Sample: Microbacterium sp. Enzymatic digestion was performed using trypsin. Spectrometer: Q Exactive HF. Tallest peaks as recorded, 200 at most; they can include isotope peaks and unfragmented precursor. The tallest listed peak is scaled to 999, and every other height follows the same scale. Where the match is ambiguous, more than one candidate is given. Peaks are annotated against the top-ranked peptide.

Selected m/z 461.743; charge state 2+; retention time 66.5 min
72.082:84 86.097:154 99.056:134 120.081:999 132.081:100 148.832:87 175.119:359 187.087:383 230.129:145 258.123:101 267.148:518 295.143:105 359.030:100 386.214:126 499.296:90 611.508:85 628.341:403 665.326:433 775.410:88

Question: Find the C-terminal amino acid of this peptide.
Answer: That is arginine (R).

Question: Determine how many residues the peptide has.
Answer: Length: 7 residues.

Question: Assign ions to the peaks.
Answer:
ion	m/z
imm(L/I)	86.097
imm(F)	120.081
y1	175.119
a2	267.148
b2	295.143
y3	386.214
y4	499.296
y5	628.341
y6	775.410

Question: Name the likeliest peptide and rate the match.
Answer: FFEIPNR [99%]

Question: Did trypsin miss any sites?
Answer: The peptide contains none.

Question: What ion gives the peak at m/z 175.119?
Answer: m/z: 175.119 | Ion: y1 | Description: the last residue (R), charge 1+

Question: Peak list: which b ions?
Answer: b2.